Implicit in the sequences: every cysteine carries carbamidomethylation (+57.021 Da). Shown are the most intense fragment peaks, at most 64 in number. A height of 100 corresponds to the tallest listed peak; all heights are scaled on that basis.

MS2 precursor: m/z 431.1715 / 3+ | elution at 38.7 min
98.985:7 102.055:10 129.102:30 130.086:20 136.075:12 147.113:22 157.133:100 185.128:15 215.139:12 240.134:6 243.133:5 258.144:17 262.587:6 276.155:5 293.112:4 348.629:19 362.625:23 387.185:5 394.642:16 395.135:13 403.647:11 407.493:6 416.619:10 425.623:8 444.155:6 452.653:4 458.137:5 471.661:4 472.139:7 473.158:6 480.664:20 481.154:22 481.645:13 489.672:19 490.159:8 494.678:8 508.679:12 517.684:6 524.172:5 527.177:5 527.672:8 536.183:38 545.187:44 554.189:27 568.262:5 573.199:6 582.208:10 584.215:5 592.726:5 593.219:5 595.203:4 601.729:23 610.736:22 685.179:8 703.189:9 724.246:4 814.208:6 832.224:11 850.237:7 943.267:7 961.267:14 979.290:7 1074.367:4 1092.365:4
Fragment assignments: [(147.113, "y1"), (276.155, "y2"), (568.262, "y4"), (489.672, "y8++"), (554.189, "y9++"), (610.736, "y10++"), (407.493, "y10+++"), (185.128, "b2"), (524.172, "b5"), (595.203, "b6"), (724.246, "b7"), (129.102, "y1-H2O"), (130.086, "y1-NH3"), (258.144, "y2-H2O"), (387.185, "y3-H2O"), (480.664, "y8-H2O++"), (481.154, "y8-NH3++"), (545.187, "y9-H2O++"), (601.729, "y10-H2O++"), (157.133, "a2"), (215.139, "LE-CO internal"), (243.133, "LE internal"), (293.112, "EY internal"), (102.055, "imm. E"), (136.075, "imm. Y")]
Sequence: ALEGDAEYEEK + a calcium ion in place of two protons (+37.947 Da) (site open), fairly high
From protein: Elongation factor Tu (tuf, A0ABN3ZL50) | Residues: 179-189 | Measured neutral mass: 1290.493 Da

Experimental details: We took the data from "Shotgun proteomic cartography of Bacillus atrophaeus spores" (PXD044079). The sample derives from Bacillus atrophaeus ATCC 9372. Recorded for this sample: strain: ATCC 9372; material: spores; extract: SDS-PAGE single band, trypsin digest. enzyme=trypsin. The mass spectrometer used for acquisition was Q Exactive HF.